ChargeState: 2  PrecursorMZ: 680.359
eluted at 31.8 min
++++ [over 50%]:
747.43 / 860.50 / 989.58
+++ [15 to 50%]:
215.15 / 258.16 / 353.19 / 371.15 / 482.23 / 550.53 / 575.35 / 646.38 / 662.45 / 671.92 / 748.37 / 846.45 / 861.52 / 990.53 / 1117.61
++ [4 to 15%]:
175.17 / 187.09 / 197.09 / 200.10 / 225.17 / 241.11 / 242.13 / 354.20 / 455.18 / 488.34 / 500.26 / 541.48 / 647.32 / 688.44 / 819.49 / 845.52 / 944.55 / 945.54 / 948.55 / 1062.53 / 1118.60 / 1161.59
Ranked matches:
1) ELQELTASAIER - 99%
PTMs: none; Theoretical neutral mass: 1358.7042 Da; Intensity explained: 72%; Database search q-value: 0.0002; Neutral mass: 1358.703 Da; Order not fixed by the main ion series: E1-L2, A9-E11
Peak identities: 747.43 -> y7 | 989.58 -> y9 | 860.50 -> y8 | 646.38 -> y6 | 575.35 -> y5 | 748.37 -> y7 isotope | 353.19 -> b3-H2O | 550.53 -> y10-H2O^2 | 990.53 -> y9 isotope | 215.15 -> a2 | 1117.61 -> y10 | 861.52 -> y8 isotope | 482.23 -> b4-H2O | 371.15 -> b3 | 647.32 -> y6 isotope | 175.17 -> y1 | 1118.60 -> y10 isotope | 225.17 -> b2-H2O | 500.26 -> b4 | 488.34 -> y4

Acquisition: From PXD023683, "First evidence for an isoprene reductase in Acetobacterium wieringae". Experimental condition: organism: enrichment culture (Acetobacterium wieringae and Comamonas sp.); material: cells; medium: H2/bicarbonate minimal medium; treatment: no isoprene; time: 10 days. Proteins were subjected to digestion with trypsin. Acquisition: HCD on Orbitrap Fusion Lumos. MS2 resolution: low (0.5 m/z tolerance).